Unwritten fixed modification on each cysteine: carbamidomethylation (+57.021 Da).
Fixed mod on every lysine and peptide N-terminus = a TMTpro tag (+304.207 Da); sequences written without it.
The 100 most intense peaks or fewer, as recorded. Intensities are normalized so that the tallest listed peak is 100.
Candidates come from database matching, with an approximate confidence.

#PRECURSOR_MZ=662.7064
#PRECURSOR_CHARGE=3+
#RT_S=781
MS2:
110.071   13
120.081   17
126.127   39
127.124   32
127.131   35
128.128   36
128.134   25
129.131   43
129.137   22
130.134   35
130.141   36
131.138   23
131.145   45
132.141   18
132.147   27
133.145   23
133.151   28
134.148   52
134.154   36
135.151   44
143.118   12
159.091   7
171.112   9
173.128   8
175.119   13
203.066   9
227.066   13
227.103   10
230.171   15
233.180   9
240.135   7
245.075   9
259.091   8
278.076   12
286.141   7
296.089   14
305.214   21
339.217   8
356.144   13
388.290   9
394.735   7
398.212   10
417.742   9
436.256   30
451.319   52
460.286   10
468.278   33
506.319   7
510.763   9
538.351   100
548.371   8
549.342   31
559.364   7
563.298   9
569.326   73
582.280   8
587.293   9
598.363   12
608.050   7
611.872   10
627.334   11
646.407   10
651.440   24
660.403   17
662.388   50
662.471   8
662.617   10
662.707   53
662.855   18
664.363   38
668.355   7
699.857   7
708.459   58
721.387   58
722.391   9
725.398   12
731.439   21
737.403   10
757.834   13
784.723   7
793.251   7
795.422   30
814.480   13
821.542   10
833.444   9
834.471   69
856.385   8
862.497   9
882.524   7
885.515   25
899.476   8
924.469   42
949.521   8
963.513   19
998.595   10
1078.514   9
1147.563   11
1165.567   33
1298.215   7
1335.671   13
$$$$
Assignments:
451.319: y1 +K
538.351: y2 +S
651.440: y3 +L
708.459: y4 +G
821.542: y5 +I
436.256: b1 +M
549.342: b2 +L
664.363: b3 +N(deam)
721.387: b4 +G
834.471: b5 +L
963.513: b6 +E
1165.567: b8 +DS
1335.671: b10 +IG
1147.563: b8-H2O
662.707: parent^3
286.141: int. LN(deam)G
305.214: intact tag
126.127: reporter
127.124: reporter
127.131: reporter
128.128: reporter
128.134: reporter
129.131: reporter
129.137: reporter
130.134: reporter
130.141: reporter
131.138: reporter
131.145: reporter
132.141: reporter
132.147: reporter
133.145: reporter
133.151: reporter
134.148: reporter
134.154: reporter
135.151: reporter
722.391: b4 isotope
Top hit: MLN(deam)GLEDSIGLSK (99%)
Modifications: deamidation on N3 | Calculated monoisotopic mass: 1985.1000 Da | Error: -1.3 ppm | Matched intensity: 60% | Taxon: Homo sapiens | Precursor neutral mass: 1985.097 Da | Order taken from the database: D7-S8

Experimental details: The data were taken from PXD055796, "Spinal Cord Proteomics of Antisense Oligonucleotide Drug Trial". Source organism: Homo sapiens. Sample conditions: run type: fraction series; material: spinal cord tissue; extract: high-pH reversed-phase peptide fraction; fraction: 87. The proteins had been digested by trypsin. Recorded with HCD fragmentation (instrument: Orbitrap Astral).